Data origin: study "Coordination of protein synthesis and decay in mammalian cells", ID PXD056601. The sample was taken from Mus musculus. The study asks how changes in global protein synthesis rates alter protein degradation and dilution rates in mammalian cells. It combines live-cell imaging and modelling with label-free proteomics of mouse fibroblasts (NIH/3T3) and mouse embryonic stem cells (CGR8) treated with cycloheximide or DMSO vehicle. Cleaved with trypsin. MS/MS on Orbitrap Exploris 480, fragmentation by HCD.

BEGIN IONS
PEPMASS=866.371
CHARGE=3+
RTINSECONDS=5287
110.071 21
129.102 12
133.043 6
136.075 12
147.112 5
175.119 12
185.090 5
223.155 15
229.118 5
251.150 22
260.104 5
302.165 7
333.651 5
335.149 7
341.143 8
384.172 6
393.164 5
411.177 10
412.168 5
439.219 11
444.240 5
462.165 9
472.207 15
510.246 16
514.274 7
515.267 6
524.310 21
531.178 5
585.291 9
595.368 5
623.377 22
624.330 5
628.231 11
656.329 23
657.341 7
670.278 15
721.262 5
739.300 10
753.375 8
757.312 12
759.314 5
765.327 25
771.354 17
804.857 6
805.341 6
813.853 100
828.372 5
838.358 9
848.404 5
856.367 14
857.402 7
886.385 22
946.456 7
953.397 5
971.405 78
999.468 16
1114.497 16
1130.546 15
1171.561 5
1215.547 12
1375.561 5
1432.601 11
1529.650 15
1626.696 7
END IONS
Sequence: HLC[Carbamidomethyl]VC[Carbamidomethyl]SVDPPGC[Carbamidomethyl]TDIDDALHC[Carbamidomethyl]R (0.99)
Share of listed intensity explained: 71%; Protein's organism: Mus musculus; Observed mass: 2596.091 Da
Labelled peaks: 175.119 is y1 +R, 335.149 is y2 +C[Carbamidomethyl], 472.207 is y3 +H, 585.291 is y4 +L, 656.329 is y5 +A, 771.354 is y6 +D, 886.385 is y7 +D, 999.468 is y8 +I, 1114.497 is y9 +D, 1215.547 is y10 +T, 1375.561 is y11 +C[Carbamidomethyl], 1432.601 is y12 +G, 1529.650 is y13 +P, 765.327 is y13^2, 1626.696 is y14 +P, 813.853 is y14^2, 251.150 is b2 +HL, 411.177 is b3 +C[Carbamidomethyl], 510.246 is b4 +V, 670.278 is b5 +C[Carbamidomethyl], 757.312 is b6 +S, 856.367 is b7 +V, 971.405 is b8 +D, 804.857 is y14-18^2, 805.341 is y14-17^2, 393.164 is b3-18, 739.300 is b6-18, 838.358 is b7-18, 953.397 is b8-18, 223.155 is a2, 229.118 is internal-DI, 260.104 is internal-C[Carbamidomethyl]V, 462.165 is internal-C[Carbamidomethyl]SVD, 110.071 is imm H, 133.043 is imm C(cam)